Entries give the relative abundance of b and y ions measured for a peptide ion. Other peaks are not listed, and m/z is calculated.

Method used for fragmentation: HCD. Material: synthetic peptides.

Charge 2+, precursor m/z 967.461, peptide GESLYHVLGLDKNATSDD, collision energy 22
249.072 3 y2
274.103 3 b3
336.104 5 y3
387.187 4 b4
437.151 12 y4
508.189 6 y5
550.251 7 b5
622.231 8 y6
687.310 23 b6
692.839 15 y13^2
713.870 6 b13^2
749.388 28 b14^2
750.326 17 y7
774.370 14 y14^2
786.378 48 b7
799.912 44 b15^2
830.912 4 y15^2
843.428 23 b16^2
865.353 17 y8
874.429 18 y16^2
899.462 50 b8
900.942 100 b17^2
938.950 10 y17^2
956.484 10 b9
978.437 7 y9
1035.459 39 y10
1069.568 24 b10
1148.543 32 y11
1184.595 14 b11
1247.611 19 y12
1312.690 8 b12
1384.670 10 y13
1426.733 4 b13
1497.770 5 b14

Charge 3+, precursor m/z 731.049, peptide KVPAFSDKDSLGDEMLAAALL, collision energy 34
132.102 60 y1
228.171 57 b2
245.186 100 y2
316.223 3 y3
325.223 2 b3
387.260 1 y4
396.261 11 b4
543.329 11 b5
594.817 3 b11^2
630.361 3 b6
680.841 9 b13^2
745.362 53 b14^2
810.882 80 b15^2
867.424 40 b16^2
902.943 40 b17^2
938.461 27 b18^2
973.980 15 b19^2
988.510 3 b9
1030.522 2 b20^2
1188.626 2 b11

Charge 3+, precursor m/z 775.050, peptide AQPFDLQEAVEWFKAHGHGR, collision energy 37
175.119 58 y1
200.103 80 b2
232.140 43 y2
369.199 21 y3
426.221 73 y4
563.280 70 y5
634.317 100 y6
762.412 69 y7
909.480 50 y8
940.464 42 y16^2
1062.524 27 y18^2
1095.559 67 y9
1224.602 47 y10
1323.671 38 y11
1394.708 41 y12
1523.750 32 y13

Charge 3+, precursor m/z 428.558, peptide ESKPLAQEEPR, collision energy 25
136.589 2 y2^2
175.119 8 y1
272.172 76 y2
329.661 14 y5^2
365.180 6 y6^2
401.214 31 y3
470.248 5 y8^2
530.257 100 y4
534.296 9 y9^2
577.812 7 y10^2
626.351 8 b6
658.315 33 y5
729.353 6 y6

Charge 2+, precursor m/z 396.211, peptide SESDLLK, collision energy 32
147.113 43 y1
217.082 44 b2
260.197 48 y2
304.114 1 b3
373.281 27 y3
419.141 4 b4
488.308 11 y4
532.225 1 b5
575.340 100 y5
704.383 14 y6

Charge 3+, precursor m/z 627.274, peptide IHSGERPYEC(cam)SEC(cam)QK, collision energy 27
147.113 3 y1
251.150 24 b2
338.182 2 b3
435.202 2 y3
615.272 2 b10^2
723.309 2 b12^2
771.819 12 y12^2
803.325 2 b13^2
811.307 2 y6
815.335 100 y13^2
867.354 1 b14^2
883.865 5 y14^2
940.350 1 y7
1200.466 1 y9

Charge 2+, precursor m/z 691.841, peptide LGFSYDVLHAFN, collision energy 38
133.061 56 y1
171.113 79 b2
280.129 19 y2
318.181 24 b3
351.166 6 y3
405.213 8 b4
488.225 100 y4
516.761 1 b9^2
533.254 2 y9^2
601.309 25 y5
635.299 1 y11^2
700.378 13 y6
782.372 3 b7
815.405 16 y7
895.456 1 b8
978.468 9 y8
1032.515 2 b9
1065.500 14 y9
1103.552 1 b10
1212.568 2 y10
1269.590 5 y11

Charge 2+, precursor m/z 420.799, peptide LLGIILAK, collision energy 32
147.113 14 y1
218.150 31 y2
227.175 28 b2
284.197 78 b3
331.234 40 y3
364.257 1 y7^2
397.281 28 b4
444.318 21 y4
510.365 3 b5
557.402 5 y5
614.424 100 y6
727.508 28 y7

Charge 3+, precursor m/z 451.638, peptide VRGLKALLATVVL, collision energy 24
132.102 96 y1
231.170 20 y2
426.282 7 b4
461.813 11 b9^2
512.337 36 b10^2
561.872 100 b11^2
611.406 31 b12^2
625.414 4 b6
738.498 10 b7
851.583 5 b8
922.620 3 b9